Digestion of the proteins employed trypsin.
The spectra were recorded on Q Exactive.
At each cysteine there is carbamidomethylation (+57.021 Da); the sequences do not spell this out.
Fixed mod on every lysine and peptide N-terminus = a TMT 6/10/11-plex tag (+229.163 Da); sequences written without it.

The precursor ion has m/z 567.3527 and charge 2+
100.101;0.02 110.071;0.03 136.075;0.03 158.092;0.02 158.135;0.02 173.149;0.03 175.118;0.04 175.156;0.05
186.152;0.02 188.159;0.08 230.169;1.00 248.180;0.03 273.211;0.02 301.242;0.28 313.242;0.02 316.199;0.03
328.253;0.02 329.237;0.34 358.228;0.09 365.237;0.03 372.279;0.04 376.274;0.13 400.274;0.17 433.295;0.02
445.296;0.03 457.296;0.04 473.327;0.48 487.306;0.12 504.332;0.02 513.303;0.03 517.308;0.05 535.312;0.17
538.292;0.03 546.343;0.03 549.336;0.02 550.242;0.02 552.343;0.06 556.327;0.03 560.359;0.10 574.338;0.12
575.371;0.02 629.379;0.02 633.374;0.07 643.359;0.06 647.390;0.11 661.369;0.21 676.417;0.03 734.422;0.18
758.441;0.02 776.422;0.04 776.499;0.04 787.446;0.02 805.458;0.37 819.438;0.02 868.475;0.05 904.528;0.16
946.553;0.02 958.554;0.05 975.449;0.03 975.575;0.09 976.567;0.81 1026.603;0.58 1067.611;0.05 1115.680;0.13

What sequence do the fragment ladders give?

The neutral mass of the precursor (m/z 567.3527, 2+) is 1132.691 Da.

y series, read from the C-terminus, starting from water plus a proton (19.018):
y1 376.274: +357.256 = K(+229.16)
y2 473.327: +97.053 = P
y3 560.359: +87.032 = S
y4 647.390: +87.031 = S
y5 734.422: +87.032 = S
y6 805.458: +71.036 = A
Remainder from the last y ion to MH+: 328.24 = V with the terminal +229.16

b ladder as read from the N-terminus, with a proton (1.007) as the base:
b1 329.237: +328.230 = V with the terminal +229.16
b2 400.274: +71.037 = A
b3 487.306: +87.032 = S
b4 574.338: +87.032 = S
b5 661.369: +87.031 = S
MH+ less water exceeds the last b ion by 454.32, corresponding to possibly K(+229.16) + P

This spectrum was matched to VASSSPK, which has a computed mass of 1132.686 Da.

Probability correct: 0.99
Peak assignments: y1 = 376.274, y2 = 473.327, y3 = 560.359, y4 = 647.390, y5 = 734.422, y6 = 805.458, b1 = 329.237, b2 = 400.274, b3 = 487.306, b4 = 574.338, b5 = 661.369, y4-18 = 629.379, y6-18 = 787.446, b4-18 = 556.327, b5-18 = 643.359, a1 = 301.242, a2 = 372.279, a4 = 546.343, a5 = 633.374, cleaved tag = 230.169